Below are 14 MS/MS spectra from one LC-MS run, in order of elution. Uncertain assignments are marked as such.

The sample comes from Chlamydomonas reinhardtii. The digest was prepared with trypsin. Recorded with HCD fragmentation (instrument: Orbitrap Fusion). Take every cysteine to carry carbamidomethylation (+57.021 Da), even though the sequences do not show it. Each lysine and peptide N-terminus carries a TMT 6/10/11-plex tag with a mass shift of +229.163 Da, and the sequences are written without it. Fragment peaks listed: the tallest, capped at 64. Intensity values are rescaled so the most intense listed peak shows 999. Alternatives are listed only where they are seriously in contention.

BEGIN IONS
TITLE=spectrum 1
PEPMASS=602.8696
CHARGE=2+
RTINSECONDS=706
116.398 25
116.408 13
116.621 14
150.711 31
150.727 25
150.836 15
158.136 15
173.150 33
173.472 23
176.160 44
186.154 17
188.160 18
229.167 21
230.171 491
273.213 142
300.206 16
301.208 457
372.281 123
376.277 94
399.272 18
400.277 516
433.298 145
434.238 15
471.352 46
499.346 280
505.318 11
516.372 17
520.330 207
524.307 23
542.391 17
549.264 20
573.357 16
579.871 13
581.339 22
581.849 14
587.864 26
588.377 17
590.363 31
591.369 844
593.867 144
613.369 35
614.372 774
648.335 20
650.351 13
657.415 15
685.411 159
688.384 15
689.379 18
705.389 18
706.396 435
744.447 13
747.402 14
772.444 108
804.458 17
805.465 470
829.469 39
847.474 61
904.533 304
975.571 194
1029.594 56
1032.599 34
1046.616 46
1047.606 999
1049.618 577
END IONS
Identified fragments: 376.277 (y_1 +K), 433.298 (y_2 +G), 520.330 (y_3 +S), 591.369 (y_4 +A), 706.396 (y_5 +D), 805.465 (y_6 +V), 904.533 (y_7 +V), 301.208 (b_1 +A), 400.277 (b_2 +V), 499.346 (b_3 +V), 614.372 (b_4 +D), 685.411 (b_5 +A), 772.444 (b_6 +S), 829.469 (b_7 +G), 573.357 (y_4-H2O), 688.384 (y_5-H2O), 273.213 (a_1), 372.281 (a_2), 471.352 (a_3), 657.415 (a_5), 744.447 (a_6), 593.867 (prec-H2O++), 230.171 (whole tag)
Interpretation: AVVDASGK
Reliability: very strong
Molecular formula: C47[13C]8H95N11[15N]2O16
Error: +1.5 ppm
Matched intensity: 69%
Protein match: Pherophorin domain-containing protein (CHLRE_12g506750v5, A0A2K3D2V8)

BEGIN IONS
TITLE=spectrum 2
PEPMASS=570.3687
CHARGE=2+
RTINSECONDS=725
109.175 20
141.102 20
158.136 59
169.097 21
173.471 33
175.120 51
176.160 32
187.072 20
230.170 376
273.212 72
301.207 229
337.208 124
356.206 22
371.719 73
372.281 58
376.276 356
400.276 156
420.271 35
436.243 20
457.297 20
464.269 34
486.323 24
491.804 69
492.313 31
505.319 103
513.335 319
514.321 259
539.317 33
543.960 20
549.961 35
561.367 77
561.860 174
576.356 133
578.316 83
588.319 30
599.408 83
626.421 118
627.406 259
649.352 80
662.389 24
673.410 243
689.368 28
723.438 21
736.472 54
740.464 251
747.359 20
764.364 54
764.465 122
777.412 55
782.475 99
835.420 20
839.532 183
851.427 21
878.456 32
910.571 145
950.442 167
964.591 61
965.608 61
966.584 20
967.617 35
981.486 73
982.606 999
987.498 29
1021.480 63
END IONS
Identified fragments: 376.276 (y_1 +K), 513.335 (y_2 +H), 740.464 (y_5 +GVA), 839.532 (y_6 +V), 420.271 (y_6++), 301.207 (b_1 +A), 400.276 (b_2 +V), 457.297 (b_3 +G), 627.406 (b_5 +VA), 764.465 (b_6 +H), 723.438 (y_5-NH3), 273.212 (a_1), 372.281 (a_2), 599.408 (a_5), 736.472 (a_6), 561.367 (prec-H2O++), 561.860 (prec-NH3++), 230.170 (whole tag)
Interpretation: AVGVAHK
Reliability: weak

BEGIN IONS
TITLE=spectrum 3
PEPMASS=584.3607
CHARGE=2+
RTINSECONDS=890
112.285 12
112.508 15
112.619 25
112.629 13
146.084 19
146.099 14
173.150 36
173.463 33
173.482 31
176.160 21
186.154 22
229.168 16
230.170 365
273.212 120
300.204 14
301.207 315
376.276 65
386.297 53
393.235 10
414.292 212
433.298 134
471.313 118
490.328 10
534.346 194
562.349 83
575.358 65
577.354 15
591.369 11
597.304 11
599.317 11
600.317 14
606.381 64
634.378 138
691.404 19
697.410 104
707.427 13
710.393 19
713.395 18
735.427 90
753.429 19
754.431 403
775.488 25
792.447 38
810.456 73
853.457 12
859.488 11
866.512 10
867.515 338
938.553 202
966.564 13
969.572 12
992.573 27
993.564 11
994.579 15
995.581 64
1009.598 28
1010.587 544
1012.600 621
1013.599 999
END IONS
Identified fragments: 376.276 (y_1 +K), 433.298 (y_2 +G), 534.346 (y_3 +T), 697.410 (y_4 +Y), 754.431 (y_5 +G), 867.515 (y_6 +L), 301.207 (b_1 +A), 414.292 (b_2 +L), 471.313 (b_3 +G), 634.378 (b_4 +Y), 735.427 (b_5 +T), 792.447 (b_6 +G), 273.212 (a_1), 386.297 (a_2), 606.381 (a_4), 707.427 (a_5), 575.358 (prec-H2O++), 230.170 (whole tag)
Interpretation: ALGYTGK
Reliability: strong
Molecular formula: C48[13C]8H92N10[15N]2O14
Error: +0.3 ppm
Matched intensity: 47%
Protein match: Uncharacterized protein (CHLRE_02g102050v5, A0A2K3E2D1)

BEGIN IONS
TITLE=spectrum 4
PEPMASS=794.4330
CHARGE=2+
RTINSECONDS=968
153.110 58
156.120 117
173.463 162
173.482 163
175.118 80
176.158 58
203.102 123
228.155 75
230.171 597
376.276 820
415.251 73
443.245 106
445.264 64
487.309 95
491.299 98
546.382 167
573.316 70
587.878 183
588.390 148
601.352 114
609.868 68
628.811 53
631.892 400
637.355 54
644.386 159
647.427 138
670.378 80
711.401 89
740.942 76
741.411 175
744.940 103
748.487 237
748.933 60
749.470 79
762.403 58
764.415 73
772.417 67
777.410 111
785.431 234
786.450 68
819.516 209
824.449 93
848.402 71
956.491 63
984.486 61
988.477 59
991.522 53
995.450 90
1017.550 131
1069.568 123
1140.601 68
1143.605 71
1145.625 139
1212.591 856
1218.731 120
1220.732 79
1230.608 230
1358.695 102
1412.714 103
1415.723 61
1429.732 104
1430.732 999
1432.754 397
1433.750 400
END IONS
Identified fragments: none made
Interpretation: no peptide assigned

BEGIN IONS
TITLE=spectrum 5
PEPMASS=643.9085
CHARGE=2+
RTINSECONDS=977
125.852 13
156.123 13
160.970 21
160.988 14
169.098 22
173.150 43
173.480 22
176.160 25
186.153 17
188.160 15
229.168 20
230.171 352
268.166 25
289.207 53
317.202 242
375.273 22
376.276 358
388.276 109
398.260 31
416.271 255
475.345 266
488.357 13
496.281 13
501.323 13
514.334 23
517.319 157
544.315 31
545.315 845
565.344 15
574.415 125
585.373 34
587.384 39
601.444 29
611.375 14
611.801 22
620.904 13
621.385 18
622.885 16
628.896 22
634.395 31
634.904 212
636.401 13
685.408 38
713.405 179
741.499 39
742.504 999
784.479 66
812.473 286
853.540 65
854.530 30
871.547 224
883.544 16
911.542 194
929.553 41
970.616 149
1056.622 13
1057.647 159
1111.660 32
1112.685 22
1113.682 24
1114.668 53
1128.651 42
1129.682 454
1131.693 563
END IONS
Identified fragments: 376.276 (y_1 +K), 475.345 (y_2 +V), 574.415 (y_3 +V), 742.504 (y_5 +PA), 871.547 (y_6 +E), 970.616 (y_7 +V), 317.202 (b_1 +S), 416.271 (b_2 +V), 545.315 (b_3 +E), 713.405 (b_5 +PA), 812.473 (b_6 +V), 911.542 (b_7 +V), 853.540 (y_6-H2O), 398.260 (b_2-H2O), 289.207 (a_1), 388.276 (a_2), 517.319 (a_3), 685.408 (a_5), 784.479 (a_6), 883.544 (a_7), 634.904 (prec-H2O++), 169.098 (int PA), 268.166 (int PAV), 230.171 (whole tag)
Interpretation: SVEPAVVK
Reliability: strong
Molecular formula: C53[13C]8H105N11[15N]2O16
Error: +1.0 ppm
Matched intensity: 72%
Protein match: cGMP-dependent protein kinase (CPKG1, Q695H0)

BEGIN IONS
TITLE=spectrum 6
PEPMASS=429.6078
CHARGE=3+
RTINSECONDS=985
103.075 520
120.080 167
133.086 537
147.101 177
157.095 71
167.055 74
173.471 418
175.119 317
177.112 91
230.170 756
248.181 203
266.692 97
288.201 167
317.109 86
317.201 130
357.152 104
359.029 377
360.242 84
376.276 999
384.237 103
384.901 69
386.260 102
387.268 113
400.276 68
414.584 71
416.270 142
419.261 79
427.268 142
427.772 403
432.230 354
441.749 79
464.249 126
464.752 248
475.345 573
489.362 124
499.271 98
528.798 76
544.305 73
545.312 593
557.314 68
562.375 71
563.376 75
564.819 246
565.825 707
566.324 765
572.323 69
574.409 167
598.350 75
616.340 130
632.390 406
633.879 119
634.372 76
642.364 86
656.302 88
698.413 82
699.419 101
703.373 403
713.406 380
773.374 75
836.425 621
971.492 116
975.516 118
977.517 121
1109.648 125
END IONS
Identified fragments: 376.276 (y_1 +K), 475.345 (y_2 +V), 574.409 (y_3 +V), 317.201 (b_1 +S), 416.270 (b_2 +V), 545.312 (b_3 +E), 642.364 (b_4 +P), 713.406 (b_5 +A), 427.268 (y_6-H2O++), 230.170 (whole tag)
Interpretation: SVEPAVVK
Reliability: strong
Molecular formula: C53[13C]8H105N11[15N]2O16
Error: +0.3 ppm
Matched intensity: 28%
Protein match: cGMP-dependent protein kinase (CPKG1, Q695H0)

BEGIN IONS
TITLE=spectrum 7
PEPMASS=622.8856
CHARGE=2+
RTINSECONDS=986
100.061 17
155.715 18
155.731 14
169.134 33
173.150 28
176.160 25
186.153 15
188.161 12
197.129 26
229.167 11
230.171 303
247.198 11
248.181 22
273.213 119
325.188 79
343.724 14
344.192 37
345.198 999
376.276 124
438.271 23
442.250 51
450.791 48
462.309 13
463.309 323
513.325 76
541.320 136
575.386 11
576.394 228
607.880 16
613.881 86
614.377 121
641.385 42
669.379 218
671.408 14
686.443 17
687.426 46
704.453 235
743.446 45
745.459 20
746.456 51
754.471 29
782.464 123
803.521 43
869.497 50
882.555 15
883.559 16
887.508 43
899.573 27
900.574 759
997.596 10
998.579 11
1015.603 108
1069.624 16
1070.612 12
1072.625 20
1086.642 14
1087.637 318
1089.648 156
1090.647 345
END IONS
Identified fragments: 376.276 (y_1 +K), 463.309 (y_2 +S), 576.394 (y_3 +I), 704.453 (y_4 +Q), 803.521 (y_5 +V), 900.574 (y_6 +P), 450.791 (y_6++), 345.198 (b_1 +D), 442.250 (b_2 +P), 541.320 (b_3 +V), 669.379 (b_4 +Q), 782.464 (b_5 +I), 869.497 (b_6 +S), 686.443 (y_4-H2O), 687.426 (y_4-NH3), 343.724 (y_4-H2O++), 882.555 (y_6-H2O), 513.325 (a_3), 641.385 (a_4), 754.471 (a_5), 613.881 (prec-H2O++), 614.377 (prec-NH3++), 169.134 (int PV-CO), 197.129 (int PV), 325.188 (int PVQ), 438.271 (int PVQI), 230.171 (whole tag), 883.559 (y_6-H2O 13C)
Interpretation: DPVQISK
Reliability: strong
Molecular formula: C50[13C]8H99N11[15N]2O16
Error: +2.0 ppm
Matched intensity: 73%

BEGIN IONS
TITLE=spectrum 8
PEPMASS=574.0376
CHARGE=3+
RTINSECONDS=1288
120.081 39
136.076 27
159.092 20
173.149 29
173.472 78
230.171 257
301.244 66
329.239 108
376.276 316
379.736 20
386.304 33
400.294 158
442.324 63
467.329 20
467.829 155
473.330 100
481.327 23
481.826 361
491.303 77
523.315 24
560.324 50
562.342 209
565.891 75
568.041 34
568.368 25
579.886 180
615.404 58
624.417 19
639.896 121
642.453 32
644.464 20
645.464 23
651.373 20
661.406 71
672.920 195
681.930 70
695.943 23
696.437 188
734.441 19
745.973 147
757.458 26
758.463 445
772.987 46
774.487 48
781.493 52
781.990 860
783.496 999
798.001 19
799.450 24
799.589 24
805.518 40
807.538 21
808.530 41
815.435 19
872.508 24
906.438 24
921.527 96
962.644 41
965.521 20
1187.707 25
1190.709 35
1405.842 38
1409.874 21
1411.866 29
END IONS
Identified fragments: 376.276 (y_1 +K), 491.303 (y_2 +D), 562.342 (y_3 +A), 661.406 (y_4 +V), 758.463 (y_5 +P), 379.736 (y_5++), 921.527 (y_6 +Y), 639.896 (y_7++ +K), 696.437 (y_8++ +I), 329.239 (b_1 +V), 442.324 (b_2 +I), 799.589 (b_3 +K), 400.294 (b_3++), 962.644 (b_4 +Y), 481.826 (b_4++), 579.886 (b_6++ +PV), 615.404 (b_7++ +A), 672.920 (b_8++ +D), 301.244 (a_1), 568.368 (prec-NH3+++), 136.076 (Y immonium), 230.171 (whole tag)
Interpretation: VIKYPVADK
Reliability: very strong
Molecular formula: C73[13C]12H141N14[15N]3O19
Error: +0.4 ppm
Matched intensity: 47%
Protein match: cGMP-dependent protein kinase (CHLRE_12g493250v5, A8JDQ7)

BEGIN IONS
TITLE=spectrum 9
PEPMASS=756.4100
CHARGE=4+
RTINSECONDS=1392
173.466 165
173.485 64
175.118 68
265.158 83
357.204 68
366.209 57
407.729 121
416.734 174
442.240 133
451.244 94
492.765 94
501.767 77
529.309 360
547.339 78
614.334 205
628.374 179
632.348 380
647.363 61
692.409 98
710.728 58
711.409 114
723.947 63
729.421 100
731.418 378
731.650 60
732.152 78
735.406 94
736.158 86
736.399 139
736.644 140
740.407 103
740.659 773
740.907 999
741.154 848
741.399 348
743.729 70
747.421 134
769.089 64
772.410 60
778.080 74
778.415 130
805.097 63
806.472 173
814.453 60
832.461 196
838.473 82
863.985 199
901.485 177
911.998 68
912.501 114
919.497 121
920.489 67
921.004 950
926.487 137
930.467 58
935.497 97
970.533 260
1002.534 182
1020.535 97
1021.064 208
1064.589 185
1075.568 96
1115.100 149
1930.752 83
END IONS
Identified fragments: none made
Interpretation: none found

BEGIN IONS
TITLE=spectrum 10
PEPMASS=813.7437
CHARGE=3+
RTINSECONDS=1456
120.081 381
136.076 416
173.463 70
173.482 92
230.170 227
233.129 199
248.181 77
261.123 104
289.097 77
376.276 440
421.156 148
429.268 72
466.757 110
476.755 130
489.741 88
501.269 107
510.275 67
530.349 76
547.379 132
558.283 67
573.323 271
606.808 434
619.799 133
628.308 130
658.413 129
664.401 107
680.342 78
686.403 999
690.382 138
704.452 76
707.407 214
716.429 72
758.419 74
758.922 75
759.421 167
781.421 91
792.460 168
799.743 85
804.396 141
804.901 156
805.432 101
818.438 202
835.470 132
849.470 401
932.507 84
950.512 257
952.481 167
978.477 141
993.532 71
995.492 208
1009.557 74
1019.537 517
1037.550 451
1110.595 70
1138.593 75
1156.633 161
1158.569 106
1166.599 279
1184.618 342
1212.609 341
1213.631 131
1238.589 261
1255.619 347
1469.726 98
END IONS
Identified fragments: none made
Interpretation: unassigned

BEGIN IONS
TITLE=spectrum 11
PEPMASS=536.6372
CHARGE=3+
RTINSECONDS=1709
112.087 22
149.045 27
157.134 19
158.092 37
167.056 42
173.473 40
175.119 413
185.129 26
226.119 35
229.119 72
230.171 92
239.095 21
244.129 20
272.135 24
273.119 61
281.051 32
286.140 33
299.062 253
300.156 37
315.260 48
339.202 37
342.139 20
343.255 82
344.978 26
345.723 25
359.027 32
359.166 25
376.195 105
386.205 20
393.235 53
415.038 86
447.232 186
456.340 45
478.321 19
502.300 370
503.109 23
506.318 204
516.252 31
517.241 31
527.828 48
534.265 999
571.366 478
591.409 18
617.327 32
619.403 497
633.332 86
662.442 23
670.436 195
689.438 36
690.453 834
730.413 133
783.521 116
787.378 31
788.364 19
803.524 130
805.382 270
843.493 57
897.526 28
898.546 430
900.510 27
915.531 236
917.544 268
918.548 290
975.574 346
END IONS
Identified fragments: 175.119 (y_1 +R), 376.195 (y_3 +SN), 447.232 (y_4 +A), 534.265 (y_5 +S), 633.332 (y_6 +V), 805.382 (y_8 +DG), 393.235 (b_1 +Y), 506.318 (b_2 +L), 619.403 (b_3 +L), 803.524 (b_5 +AL), 918.548 (b_6 +D), 975.574 (b_7 +G), 158.092 (y_1-NH3), 272.135 (y_2-NH3), 359.166 (y_3-NH3), 516.252 (y_5-H2O), 517.241 (y_5-NH3), 787.378 (y_8-H2O), 478.321 (a_2), 591.409 (a_3), 157.134 (int LA-CO), 185.129 (int LA), 226.119 (int GVS-H2O), 229.119 (int LD), 244.129 (int GVS), 273.119 (int ASN), 286.140 (int LDG), 300.156 (int ALD), 112.087 (R-NH3 immonium), 230.171 (whole tag)
Interpretation: YLLALDGVSASNR
Reliability: very strong
Molecular formula: C68[13C]4H119N18[15N]O22
Error: +1.0 ppm
Matched intensity: 50%
Protein match: Glycosyl transferase CAP10 domain-containing protein (CHLRE_09g414150v5, A0A2K3DFW8)

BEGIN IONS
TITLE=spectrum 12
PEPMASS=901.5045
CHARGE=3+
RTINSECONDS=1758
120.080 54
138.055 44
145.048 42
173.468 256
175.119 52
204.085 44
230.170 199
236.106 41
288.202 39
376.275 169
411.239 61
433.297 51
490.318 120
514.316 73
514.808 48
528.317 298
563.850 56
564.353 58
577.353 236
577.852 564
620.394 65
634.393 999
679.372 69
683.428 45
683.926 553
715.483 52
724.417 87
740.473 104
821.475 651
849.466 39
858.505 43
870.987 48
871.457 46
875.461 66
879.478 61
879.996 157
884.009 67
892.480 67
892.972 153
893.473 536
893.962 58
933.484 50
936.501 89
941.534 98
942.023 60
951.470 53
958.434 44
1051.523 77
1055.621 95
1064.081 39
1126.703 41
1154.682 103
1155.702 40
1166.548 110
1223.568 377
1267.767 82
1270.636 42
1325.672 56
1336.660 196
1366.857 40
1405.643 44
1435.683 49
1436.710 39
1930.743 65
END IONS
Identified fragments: 376.275 (y_1 +K), 433.297 (y_2 +G), 490.318 (y_3 +G), 577.353 (y_4 +S), 724.417 (y_5 +F), 821.475 (y_6 +P), 411.239 (y_6++), 936.501 (y_7 +D), 1051.523 (y_8 +D), 1166.548 (y_9 +D), 1223.568 (y_10 +G), 1336.660 (y_11 +L), 715.483 (b_3 +KGA), 1055.621 (b_7), 528.317 (b_7++), 1154.682 (b_8 +V), 577.852 (b_8++), 1267.767 (b_9 +L), 634.393 (b_9++), 1366.857 (b_10 +V), 683.926 (b_10++), 740.473 (b_11++ +L), 884.009 (b_14++ +GDD), 941.534 (b_15++ +D), 1126.703 (a_8), 120.080 (F immonium), 230.170 (whole tag)
Interpretation: KGAPGGEVLVLGDDDPFSGGK
Reliability: very strong
Molecular formula: C112[13C]12H199N26[15N]3O37
Error: +0.8 ppm
Matched intensity: 67%
Protein match: Uncharacterized protein (CHLRE_05g241900v5, A0A2K3DSJ4)

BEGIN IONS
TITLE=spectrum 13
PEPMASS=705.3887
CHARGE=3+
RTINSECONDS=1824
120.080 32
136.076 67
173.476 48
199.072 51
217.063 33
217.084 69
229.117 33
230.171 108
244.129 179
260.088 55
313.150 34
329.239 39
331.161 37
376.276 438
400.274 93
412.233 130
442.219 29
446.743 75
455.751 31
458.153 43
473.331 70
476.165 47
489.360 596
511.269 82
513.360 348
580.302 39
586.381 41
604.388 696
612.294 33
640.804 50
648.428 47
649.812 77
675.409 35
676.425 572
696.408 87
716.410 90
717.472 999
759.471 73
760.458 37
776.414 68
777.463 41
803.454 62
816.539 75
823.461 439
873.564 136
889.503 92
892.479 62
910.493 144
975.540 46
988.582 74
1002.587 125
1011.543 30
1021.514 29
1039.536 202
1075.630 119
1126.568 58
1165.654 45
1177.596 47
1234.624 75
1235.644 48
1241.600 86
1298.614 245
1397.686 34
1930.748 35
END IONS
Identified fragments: 376.276 (y_1 +K), 489.360 (y_2 +L), 604.388 (y_3 +D), 717.472 (y_4 +L), 816.539 (y_5 +V), 873.564 (y_6 +G), 988.582 (y_7 +D), 1075.630 (y_8 +S), 329.239 (b_1 +V), 400.274 (b_2 +A), 513.360 (b_3 +L), 676.425 (b_4 +Y), 823.461 (b_5 +M[Oxidation]), 910.493 (b_6 +S), 1039.536 (b_7 +E), 1126.568 (b_8 +S), 1241.600 (b_9 +D), 1298.614 (b_10 +G), 1397.686 (b_11 +V), 586.381 (y_3-H2O), 892.479 (b_6-H2O), 975.540 (b_7-CH4SO), 1177.596 (b_9-CH4SO), 1234.624 (b_10-CH4SO), 648.428 (a_4), 1011.543 (a_7), 199.072 (int SE-H2O), 217.084 (int SE), 229.117 (int LD), 260.088 (int SDG), 136.076 (Y immonium), 230.171 (whole tag)
Interpretation: VALYM[Oxidation]SESDGVLDLK
Reliability: very strong
Molecular formula: C88[13C]8H158N18[15N]2O30S
Error: +2.8 ppm
Matched intensity: 76%

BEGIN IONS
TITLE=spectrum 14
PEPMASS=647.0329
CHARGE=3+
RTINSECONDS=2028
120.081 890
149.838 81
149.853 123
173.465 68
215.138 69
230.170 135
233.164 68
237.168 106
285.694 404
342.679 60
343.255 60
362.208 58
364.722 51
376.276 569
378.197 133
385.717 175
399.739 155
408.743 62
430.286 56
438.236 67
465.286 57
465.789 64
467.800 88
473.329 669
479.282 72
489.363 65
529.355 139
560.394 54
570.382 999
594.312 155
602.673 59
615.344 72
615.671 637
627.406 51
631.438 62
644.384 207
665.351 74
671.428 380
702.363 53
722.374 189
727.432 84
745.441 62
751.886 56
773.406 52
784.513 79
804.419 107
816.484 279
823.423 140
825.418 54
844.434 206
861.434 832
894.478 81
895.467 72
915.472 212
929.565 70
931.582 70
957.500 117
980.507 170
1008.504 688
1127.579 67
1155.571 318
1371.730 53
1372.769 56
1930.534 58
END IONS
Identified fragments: 376.276 (y_1 +K), 473.329 (y_2 +P), 237.168 (y_2++), 570.382 (y_3 +P), 285.694 (y_3++), 671.428 (y_4 +T), 784.513 (y_5 +L), 931.582 (y_6 +F), 430.286 (b_2 +SL), 529.355 (b_3 +V), 644.384 (b_4 +D), 804.419 (b_5 +C), 861.434 (b_6 +G), 1008.504 (b_7 +F), 1155.571 (b_8 +F), 980.507 (a_7), 1127.579 (a_8), 215.138 (int LT), 362.208 (int FLT), 120.081 (F immonium), 230.170 (whole tag)
Interpretation: SLVDCGFFLTPPK
Reliability: very strong
Molecular formula: C85[13C]8H145N17[15N]2O23S
Error: +4.0 ppm
Matched intensity: 61%
Protein match: Protein kinase domain-containing protein (CHLRE_12g517000v5, A0A2K3D3T4)